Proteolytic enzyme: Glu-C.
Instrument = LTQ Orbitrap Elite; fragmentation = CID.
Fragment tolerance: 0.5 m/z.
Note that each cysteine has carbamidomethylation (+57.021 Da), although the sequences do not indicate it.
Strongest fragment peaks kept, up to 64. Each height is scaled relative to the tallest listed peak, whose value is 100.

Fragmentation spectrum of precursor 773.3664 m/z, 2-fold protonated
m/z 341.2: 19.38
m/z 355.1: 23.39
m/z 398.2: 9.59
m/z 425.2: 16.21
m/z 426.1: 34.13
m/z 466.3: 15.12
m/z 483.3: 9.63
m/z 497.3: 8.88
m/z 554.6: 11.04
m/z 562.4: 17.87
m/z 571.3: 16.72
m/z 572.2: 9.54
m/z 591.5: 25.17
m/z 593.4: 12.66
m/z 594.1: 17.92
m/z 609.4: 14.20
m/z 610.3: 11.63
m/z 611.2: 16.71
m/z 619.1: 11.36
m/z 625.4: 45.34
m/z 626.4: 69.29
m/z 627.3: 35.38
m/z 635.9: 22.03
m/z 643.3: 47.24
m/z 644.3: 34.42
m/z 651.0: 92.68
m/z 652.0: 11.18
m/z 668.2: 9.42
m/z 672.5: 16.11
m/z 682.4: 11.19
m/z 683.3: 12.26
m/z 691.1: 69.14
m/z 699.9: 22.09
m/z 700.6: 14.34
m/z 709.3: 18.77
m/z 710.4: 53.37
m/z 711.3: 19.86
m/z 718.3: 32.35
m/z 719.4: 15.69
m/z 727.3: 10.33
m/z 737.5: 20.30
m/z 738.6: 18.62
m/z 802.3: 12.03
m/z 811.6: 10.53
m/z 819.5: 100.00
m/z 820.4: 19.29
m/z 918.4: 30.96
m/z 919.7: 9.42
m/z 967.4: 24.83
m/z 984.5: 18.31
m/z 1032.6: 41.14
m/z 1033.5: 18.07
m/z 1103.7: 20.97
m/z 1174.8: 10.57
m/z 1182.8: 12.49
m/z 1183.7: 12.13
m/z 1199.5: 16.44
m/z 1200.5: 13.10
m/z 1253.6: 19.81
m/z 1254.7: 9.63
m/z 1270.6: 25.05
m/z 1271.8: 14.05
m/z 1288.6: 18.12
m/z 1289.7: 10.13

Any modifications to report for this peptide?
Negative.

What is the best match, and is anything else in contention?
  QENAANVTRSQAQE	99%

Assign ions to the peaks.
355.1 b3-NH3; 425.2 b4-H2O; 426.1 b4-NH3; 497.3 b5-NH3; 562.4 y5; 611.2 b6-NH3; 709.3 b7-H2O; 710.4 b7-NH3; 711.3 b7-NH3 13C; 718.3 y6; 719.4 y6 13C; 727.3 b7; 819.5 y7; 820.4 y7 13C; 918.4 y8; 967.4 b9-NH3; 984.5 b9; 1032.6 y9; 1033.5 y9 13C; 1103.7 y10; 1199.5 b11; 1200.5 b11 13C; 1253.6 b12-NH3; 1254.7 b12-NH3 13C; 1270.6 b12; 1271.8 b12 13C; 1288.6 y12; 1289.7 y12 13C

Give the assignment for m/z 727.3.
The peak at m/z 727.3 is assigned to b7, which represents the first 7 residues (QENAANV), charge 1+.

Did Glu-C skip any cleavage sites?
1 missed, following E2.

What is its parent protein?
Uncharacterized protein C16H5.12c (SPBC16H5.12c, O42947), residues 555 to 568.